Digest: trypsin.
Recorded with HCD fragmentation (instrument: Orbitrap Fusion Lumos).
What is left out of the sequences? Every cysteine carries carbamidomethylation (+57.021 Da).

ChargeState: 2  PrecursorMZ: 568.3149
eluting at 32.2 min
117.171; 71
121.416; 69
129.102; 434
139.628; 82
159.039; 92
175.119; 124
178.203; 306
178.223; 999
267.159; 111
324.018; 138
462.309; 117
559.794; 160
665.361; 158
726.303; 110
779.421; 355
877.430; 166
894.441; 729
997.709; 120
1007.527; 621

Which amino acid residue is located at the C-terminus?
Residue: arginine (R).

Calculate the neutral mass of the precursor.
M = (m/z − 1.00728) × 2 = 1134.615 Da.

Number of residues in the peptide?
Number of residues: 8.

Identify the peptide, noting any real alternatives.
KLDNTK[+114.0429]FR
Est. probability: 0.99
Close rivals: none close

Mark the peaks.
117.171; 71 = none
121.416; 69 = none
129.102; 434 = none
139.628; 82 = none
159.039; 92 = none
175.119; 124 = y1
178.203; 306 = none
178.223; 999 = none
267.159; 111 = none
324.018; 138 = none
462.309; 117 = none
559.794; 160 = none
665.361; 158 = none
726.303; 110 = none
779.421; 355 = y5
877.430; 166 = none
894.441; 729 = y6
997.709; 120 = none
1007.527; 621 = y7

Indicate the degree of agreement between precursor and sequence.
Theory gives m/z 568.3146; the error is then +0.6 ppm.

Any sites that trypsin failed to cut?
Missed after K1; count 1.

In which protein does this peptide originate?
Serine/arginine-rich splicing factor 1 (SRSF1, Q07955), residues 174 to 181.